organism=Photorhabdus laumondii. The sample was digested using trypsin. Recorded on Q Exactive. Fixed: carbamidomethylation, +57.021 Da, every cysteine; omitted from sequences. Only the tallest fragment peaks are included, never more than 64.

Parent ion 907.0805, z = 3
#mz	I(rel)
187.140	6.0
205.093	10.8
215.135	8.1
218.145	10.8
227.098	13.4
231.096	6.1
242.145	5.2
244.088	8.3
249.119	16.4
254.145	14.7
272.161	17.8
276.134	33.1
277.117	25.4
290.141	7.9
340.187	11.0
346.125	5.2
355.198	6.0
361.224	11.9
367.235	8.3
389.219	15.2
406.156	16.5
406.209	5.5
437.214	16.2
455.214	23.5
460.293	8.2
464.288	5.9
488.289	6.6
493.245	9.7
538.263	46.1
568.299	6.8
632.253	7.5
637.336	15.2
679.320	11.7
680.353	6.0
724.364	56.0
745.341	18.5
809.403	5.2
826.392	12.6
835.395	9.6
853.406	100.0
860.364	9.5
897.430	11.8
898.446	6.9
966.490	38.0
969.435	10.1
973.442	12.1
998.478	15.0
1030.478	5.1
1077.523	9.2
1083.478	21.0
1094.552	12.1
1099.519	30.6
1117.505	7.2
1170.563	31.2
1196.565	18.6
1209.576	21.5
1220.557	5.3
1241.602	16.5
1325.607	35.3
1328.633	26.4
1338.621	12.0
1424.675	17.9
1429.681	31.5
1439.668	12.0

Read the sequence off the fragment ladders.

A precursor at m/z 907.0805 with charge 3+ means a neutral mass of 2718.220 Da.

Take water plus a proton (19.018) as the start and read the y series from the C-terminus:
y? 437.214: +418.196 = unidentified residues
y? 538.263: +101.049 = T
y? 637.336: +99.073 = V
y? 724.364: +87.028 = S
y? 853.406: +129.042 = E
y? 966.490: +113.084 = L/I
y? 1094.552: +128.062 = Q
y? 1209.576: +115.024 = D
y? 1338.621: +129.045 = E
y? 1439.668: +101.047 = T
From the end of the y ladder to the whole peptide (MH+): 1279.56 = unidentified residues

Series: b; read from: N-terminus; start: a proton (1.007):
b2 277.117: +276.110 = tentatively E + F, order unknown
b3 406.156: +129.039 = E
b5 632.253: +226.097 = tentatively E + P, order unknown
b6 745.341: +113.088 = L/I
b7 860.364: +115.023 = D
b8 973.442: +113.078 = L/I
b9 1030.478: +57.036 = G
b10 1117.505: +87.027 = S

Between the cleavages of b 1117.505 and y 1439.668, by the precursor mass: 163.06 = Y

Combined: [gap 276.110]E[gap 226.097]LDLGSYTEDQLESVT[gap 418.196]. These steps give only the mass of each gap. Any L could be I.

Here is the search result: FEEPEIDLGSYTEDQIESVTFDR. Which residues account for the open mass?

FE accounts for the 276.110 gap (calc. 276.111).
PE accounts for the 226.097 gap (calc. 226.095).
FDR accounts for the 418.196 gap (calc. 418.196).
Its calculated mass is 2718.218 Da, and the precursor gives 2718.220.

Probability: 0.99
Peak identities:
437.214  y3+
538.263  y4+
637.336  y5+
724.364  y6+
853.406  y7+
966.490  y8+
1094.552  y9+
1209.576  y10+
1338.621  y11+
1439.668  y12+
277.117  b2+
406.156  b3+
632.253  b5+
745.341  b6+
860.364  b7+
973.442  b8+
1030.478  b9+
1117.505  b10+
835.395  y7-H2O+
1077.523  y9-NH3+
231.096  int TE
340.187  int PEI
346.125  int TED
455.214  int PEID
568.299  int PEIDL
Probable second peptide in the scan: FGALVELNCETDFVAK (2+, m/z 906.95): b2+ 205.093, b3+ 276.134, b4+ 389.219, y4+ 464.288, b5+ 488.289, y6+ 680.353, y7+ 809.403, y8+ 969.435, y9+ 1083.478, y10+ 1196.565, y11+ 1325.607, y12+ 1424.675